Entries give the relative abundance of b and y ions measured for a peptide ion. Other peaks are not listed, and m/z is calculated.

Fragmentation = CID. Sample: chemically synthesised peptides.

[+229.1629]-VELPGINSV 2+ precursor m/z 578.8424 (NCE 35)
205.118 11 y2
319.161 33 y3
329.239 1 b1
432.245 3 y4
458.281 7 b2
571.365 100 b3
586.320 60 y6
699.404 5 y7
725.440 11 b5
828.446 1 y8
838.524 93 b6
952.567 31 b7

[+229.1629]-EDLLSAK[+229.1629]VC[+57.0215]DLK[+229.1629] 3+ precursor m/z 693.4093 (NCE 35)
359.213 9 b1
376.276 14 y1
474.240 51 b2
489.360 90 y2
587.324 15 b3
604.387 7 y3
608.371 34 b7^2+
610.875 12 y6^2+
646.394 11 y7^2+
657.905 28 b8^2+
700.408 10 b4
737.921 10 b9^2+
746.452 22 y9^2+
764.417 20 y4
787.440 8 b5
795.434 100 b10^2+
802.994 46 y10^2+
851.976 11 b11^2+
858.477 4 b6
860.508 14 y11^2+
863.486 12 y5
1220.744 2 y6
1589.861 1 b10

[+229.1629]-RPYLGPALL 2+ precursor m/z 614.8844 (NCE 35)
245.186 4 y2
380.239 1 b4^2+
386.271 10 b1
408.750 3 b5^2+
413.276 4 y4
457.276 12 b6^2+
470.297 3 y5
483.324 3 b2
492.795 74 b7^2+
549.337 100 b8^2+
583.381 4 y6
646.387 2 b3
759.471 6 b4
816.493 8 b5
843.497 5 y8
984.583 13 b7
1097.667 2 b8

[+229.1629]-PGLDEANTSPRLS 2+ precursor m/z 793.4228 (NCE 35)
384.244 11 b2
472.288 13 y4
497.328 13 b3
559.320 10 y5
612.355 100 b4
630.315 1 y12^2+
660.367 8 y6
684.359 47 b11^2+
740.901 16 b12^2+
741.398 52 b5
774.410 6 y7
812.435 10 b6
845.448 31 y8
926.478 15 b7
974.490 79 y9
1027.526 13 b8
1089.517 17 y10
1114.558 23 b9
1202.601 4 y11
1211.611 2 b10
1259.623 6 y12
1367.712 1 b11

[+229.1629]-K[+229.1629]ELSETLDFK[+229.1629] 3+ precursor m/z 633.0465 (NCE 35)
294.218 1 b1^2+
358.739 16 b2^2+
376.276 13 y1
415.281 11 b3^2+
458.797 9 b4^2+
523.344 94 y2
573.842 41 b6^2+
587.428 1 b1
638.371 12 y3
687.898 100 b8^2+
716.471 2 b2
751.455 10 y4
761.432 9 b9^2+
852.503 13 y5
981.545 2 y6
1045.629 2 b5
1068.578 5 y7
1146.677 1 b6
1181.661 2 y8
1310.704 1 y9
1374.788 3 b8

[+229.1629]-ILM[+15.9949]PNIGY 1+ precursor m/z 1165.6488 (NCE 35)
343.254 11 b1
456.338 40 b2
563.282 23 y5
603.374 83 b3
700.427 2 b4
710.318 7 y6
814.469 24 b5
823.402 4 y7
927.553 100 b6
984.575 43 b7

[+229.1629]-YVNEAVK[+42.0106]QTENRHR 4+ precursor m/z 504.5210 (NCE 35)
291.665 1 y4^2+
356.186 2 y5^2+
370.864 7 y8^3+
393.234 3 b1
406.710 4 y6^2+
427.565 18 y10^3+
470.739 27 y7^2+
492.302 41 b2
538.303 4 b7^2+
541.617 1 y13^3+
555.792 47 y8^2+
568.635 3 b12^3+
602.332 1 b8^2+
605.326 100 y9^2+
606.345 22 b3
614.322 2 b13^3+
640.845 36 y10^2+
652.856 1 b9^2+
705.366 9 y11^2+
735.387 21 b4
806.425 10 b5
905.493 3 b6

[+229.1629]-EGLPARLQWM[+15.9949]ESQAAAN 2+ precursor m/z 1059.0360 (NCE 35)
359.213 7 b1
416.234 7 b2
529.318 17 b3
778.908 10 b11^2+
822.424 3 b12^2+
853.509 3 b6
886.454 37 b13^2+
921.972 53 b14^2+
957.491 93 b15^2+
966.593 7 b7
993.009 100 b16^2+
1023.420 7 y9
1094.652 13 b8
1280.731 7 b9
1427.767 3 b10
1556.809 7 b11
1588.754 13 y14
1643.841 3 b12
1758.859 3 y16

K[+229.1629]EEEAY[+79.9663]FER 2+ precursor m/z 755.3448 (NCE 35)
304.162 12 y2
373.200 4 b4^2+
383.152 2 y5^2+
451.230 8 y3
487.308 70 b2
512.195 4 y7^2+
530.234 9 b6^2+
576.716 10 y8^2+
603.768 14 b7^2+
616.350 45 b3
668.289 15 b8^2+
694.260 30 y4
745.393 100 b4
765.297 53 y5
816.430 25 b5
894.339 7 y6
1023.382 27 y7
1059.460 28 b6
1152.425 6 y8
1206.528 26 b7
1335.571 66 b8

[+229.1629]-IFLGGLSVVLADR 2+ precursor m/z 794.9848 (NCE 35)
290.146 1 y2
343.254 45 b1
361.183 4 y3
474.267 9 y4
490.323 52 b2
573.336 14 y5
603.407 39 b3
660.428 19 b4
672.404 9 y6
717.450 24 b5
759.436 28 y7
830.534 16 b6
872.520 8 y8
917.566 22 b7
929.541 19 y9
986.563 85 y10
1016.634 26 b8
1099.647 49 y11
1115.703 26 b9
1228.787 12 b10
1246.715 100 y12
1299.824 6 b11
1414.851 45 b12